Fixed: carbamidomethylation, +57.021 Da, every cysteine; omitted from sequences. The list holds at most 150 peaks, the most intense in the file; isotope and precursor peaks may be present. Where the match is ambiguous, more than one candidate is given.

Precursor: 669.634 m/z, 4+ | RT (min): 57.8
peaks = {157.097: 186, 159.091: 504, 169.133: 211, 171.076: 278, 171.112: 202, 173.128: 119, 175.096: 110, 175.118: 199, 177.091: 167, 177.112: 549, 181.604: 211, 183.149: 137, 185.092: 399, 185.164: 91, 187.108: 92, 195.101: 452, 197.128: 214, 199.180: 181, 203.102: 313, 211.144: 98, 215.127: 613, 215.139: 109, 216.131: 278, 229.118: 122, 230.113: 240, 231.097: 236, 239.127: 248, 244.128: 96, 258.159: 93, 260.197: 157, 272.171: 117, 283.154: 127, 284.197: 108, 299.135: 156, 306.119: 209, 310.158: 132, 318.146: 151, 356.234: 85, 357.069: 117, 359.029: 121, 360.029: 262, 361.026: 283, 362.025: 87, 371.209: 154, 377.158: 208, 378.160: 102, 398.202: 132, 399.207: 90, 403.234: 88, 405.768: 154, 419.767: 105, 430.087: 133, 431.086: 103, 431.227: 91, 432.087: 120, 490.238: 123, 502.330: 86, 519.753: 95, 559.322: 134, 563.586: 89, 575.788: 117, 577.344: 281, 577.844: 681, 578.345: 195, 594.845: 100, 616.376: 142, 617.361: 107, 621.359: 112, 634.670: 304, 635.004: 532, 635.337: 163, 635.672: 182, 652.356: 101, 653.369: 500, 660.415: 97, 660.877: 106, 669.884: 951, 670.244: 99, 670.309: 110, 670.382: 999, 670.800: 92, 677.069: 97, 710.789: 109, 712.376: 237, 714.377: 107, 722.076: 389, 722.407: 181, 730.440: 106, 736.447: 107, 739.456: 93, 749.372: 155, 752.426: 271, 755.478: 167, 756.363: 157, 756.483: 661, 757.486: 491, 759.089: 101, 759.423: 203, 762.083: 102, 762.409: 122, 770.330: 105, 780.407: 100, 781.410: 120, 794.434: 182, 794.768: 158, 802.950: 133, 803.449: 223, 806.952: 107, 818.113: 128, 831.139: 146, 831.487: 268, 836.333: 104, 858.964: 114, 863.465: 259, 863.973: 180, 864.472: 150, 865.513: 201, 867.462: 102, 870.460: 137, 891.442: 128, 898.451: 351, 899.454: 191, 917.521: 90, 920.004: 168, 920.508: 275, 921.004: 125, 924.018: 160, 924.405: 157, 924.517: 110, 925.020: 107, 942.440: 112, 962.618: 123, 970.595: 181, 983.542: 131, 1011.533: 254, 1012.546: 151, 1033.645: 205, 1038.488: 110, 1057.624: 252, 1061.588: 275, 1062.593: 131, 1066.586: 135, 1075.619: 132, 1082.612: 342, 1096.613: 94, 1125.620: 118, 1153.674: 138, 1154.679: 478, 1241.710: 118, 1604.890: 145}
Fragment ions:
175.118  y1 +R
660.415  y5
1061.588  y8 +CLQ
1604.890  y13
802.950  y13++
171.112  b2 +GI
284.197  b3 +I
794.434  y13-NH3++
803.449  y13++ isotope
1062.593  y8 isotope
Sequence: GIITQPGYLKPIYAVCLQFKPIR [tentative]

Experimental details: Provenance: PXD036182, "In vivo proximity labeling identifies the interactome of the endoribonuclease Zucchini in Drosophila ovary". Sample: Drosophila melanogaster. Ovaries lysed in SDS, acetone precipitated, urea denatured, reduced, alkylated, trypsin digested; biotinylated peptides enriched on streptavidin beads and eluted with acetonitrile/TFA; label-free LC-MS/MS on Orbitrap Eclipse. The sample: material: ovary; extract: streptavidin-enriched biotinylated peptides. enzyme=trypsin. Which instrument and fragmentation? Orbitrap Eclipse and HCD.